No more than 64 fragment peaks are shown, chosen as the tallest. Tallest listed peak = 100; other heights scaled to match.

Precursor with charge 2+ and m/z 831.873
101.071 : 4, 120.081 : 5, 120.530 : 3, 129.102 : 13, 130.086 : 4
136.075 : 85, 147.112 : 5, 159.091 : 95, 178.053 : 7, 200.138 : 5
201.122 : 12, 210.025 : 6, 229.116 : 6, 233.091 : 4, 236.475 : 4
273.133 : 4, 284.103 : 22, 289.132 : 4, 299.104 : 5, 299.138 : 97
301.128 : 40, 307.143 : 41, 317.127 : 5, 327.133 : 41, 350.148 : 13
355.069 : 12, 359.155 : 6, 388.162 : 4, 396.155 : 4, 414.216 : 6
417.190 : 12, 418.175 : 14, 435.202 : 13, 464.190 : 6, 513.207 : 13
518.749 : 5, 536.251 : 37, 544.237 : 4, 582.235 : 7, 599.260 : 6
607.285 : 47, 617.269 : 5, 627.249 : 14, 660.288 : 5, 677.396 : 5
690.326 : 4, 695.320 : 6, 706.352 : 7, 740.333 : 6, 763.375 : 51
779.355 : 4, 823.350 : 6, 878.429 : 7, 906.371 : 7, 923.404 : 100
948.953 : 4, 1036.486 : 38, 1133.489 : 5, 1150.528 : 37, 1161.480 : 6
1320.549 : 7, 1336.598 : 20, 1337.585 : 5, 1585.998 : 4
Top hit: YYWNIC(+57.02)GVATQC(+57.02)K
Probability: 0.99
Alternatives: nothing close
Bond coverage: 11 of 12
From protein: Autophagy-related protein 27 (DDB_G0292610, Q54CZ8)
Residues: 58-70
Measured neutral mass: 1661.731 Da
Peak labels: [(923.404, "y8"), (299.138, "a2"), (159.091, "imm W"), (136.075, "imm Y"), (763.375, "y7"), (607.285, "y5"), (327.133, "b2"), (307.143, "y2"), (301.128, "internal-WN"), (1036.486, "y9"), (536.251, "y4"), (1150.528, "y10"), (1336.598, "y11"), (627.249, "b4"), (418.175, "y3-NH3"), (129.102, "y1-H2O"), (350.148, "internal-YW"), (435.202, "y3"), (513.207, "b3"), (417.190, "y3-H2O"), (706.352, "y6"), (906.371, "y8-NH3"), (464.190, "internal-YWN"), (740.333, "b5"), (599.260, "a4"), (823.350, "parent-NH3^2"), (317.127, "internal-C(+57.02)GV"), (660.288, "y11-NH3^2"), (147.112, "y1"), (518.749, "y9^2"), (273.133, "internal-WN-CO"), (130.086, "y1-NH3"), (101.071, "imm Q"), (388.162, "internal-NIC(+57.02)"), (289.132, "y2-H2O")]

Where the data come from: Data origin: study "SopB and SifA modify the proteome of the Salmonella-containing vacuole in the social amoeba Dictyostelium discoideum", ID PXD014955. Species in the dataset: Dictyostelium discoideum and Salmonella enterica subsp. enterica serovar Typhimurium str. 14028S. Sample details: fraction: gel slice 1. Digestion enzyme: trypsin. The fragmentation method was HCD, and the measurements were made on Q Exactive.